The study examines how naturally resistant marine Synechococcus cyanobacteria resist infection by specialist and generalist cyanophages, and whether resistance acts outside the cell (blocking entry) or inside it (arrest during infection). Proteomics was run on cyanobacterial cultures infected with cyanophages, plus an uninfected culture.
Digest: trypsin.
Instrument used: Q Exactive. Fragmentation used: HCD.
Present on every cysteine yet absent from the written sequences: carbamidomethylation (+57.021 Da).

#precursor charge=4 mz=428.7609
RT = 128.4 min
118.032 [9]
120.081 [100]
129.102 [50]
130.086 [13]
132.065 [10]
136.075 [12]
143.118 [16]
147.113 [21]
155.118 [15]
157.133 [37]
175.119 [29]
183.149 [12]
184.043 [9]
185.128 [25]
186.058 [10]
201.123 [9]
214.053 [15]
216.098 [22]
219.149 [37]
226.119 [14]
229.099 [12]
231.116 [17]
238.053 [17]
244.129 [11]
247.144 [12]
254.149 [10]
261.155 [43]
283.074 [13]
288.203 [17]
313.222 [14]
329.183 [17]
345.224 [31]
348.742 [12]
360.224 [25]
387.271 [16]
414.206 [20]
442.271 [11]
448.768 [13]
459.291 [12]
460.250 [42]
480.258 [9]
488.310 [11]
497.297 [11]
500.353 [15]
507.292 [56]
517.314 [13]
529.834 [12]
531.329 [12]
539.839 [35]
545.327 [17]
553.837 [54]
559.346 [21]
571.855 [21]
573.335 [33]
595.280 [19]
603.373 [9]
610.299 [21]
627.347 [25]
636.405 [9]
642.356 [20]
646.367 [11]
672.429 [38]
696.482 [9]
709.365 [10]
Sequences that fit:
1. KALEQGLRPIVFVNK (99%)
Molecular formula: C79H134N22O20
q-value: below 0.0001
Neutral mass: 1711.014 Da
Order taken from the database: K1-L3, L7-R8
Fragment annotation: 120.081 F immonium | 129.102 y1-H2O | 130.086 y1-NH3 | 147.113 y1 | 244.129 y2-NH3 | 254.149 y4++ | 261.155 y2 | 313.222 b3 | 360.224 y3 | 442.271 b4 | 448.768 b8++ | 497.297 b9++ | 507.292 y4 | 545.327 b10-NH3++ | 553.837 b10++ | 571.855 y10++ | 603.373 b11++ | 627.347 b6